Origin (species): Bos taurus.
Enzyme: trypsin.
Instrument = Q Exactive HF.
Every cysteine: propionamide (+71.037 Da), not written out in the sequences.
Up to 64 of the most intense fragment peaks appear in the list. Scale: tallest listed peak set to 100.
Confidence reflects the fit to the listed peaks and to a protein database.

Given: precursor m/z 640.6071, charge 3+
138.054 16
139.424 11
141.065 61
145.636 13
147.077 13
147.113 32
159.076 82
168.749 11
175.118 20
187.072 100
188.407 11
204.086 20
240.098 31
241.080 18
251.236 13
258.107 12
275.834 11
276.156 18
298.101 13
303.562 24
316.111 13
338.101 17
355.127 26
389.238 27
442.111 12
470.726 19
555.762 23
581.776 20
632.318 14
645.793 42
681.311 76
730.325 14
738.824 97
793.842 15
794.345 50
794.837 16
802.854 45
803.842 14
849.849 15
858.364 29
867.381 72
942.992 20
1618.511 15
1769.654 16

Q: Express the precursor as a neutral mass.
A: M = (m/z − 1.00728) × 3 = 1918.799 Da.

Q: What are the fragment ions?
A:
ion	m/z
y1+	147.113
y2+	276.156
y3+	389.238
y5+	632.318
y10++	645.793
y11++	681.311
y12++	738.824
y13++	802.854
y14++	867.381
b2+	187.072
b3+	316.111
y13-H2O++	793.842
y13-NH3++	794.345
y14-H2O++	858.364
b3-H2O+	298.101
a2+	159.076
int EQ-H2O	240.098
int EQ	258.107

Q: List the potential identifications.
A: GEEQDAEEDREQDLEK
How sure: 0.99

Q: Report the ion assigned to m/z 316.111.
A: Assignment for m/z 316.111: b3+, i.e. the first 3 residues (GEE), charge 1+.

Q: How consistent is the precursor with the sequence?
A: Error -1.7 ppm vs. calculated m/z 640.6082.

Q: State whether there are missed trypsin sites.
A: missed=1; after R10.

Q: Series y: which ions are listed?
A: y1, y2, y3, y5, y10, y11, y12, y13 and y14.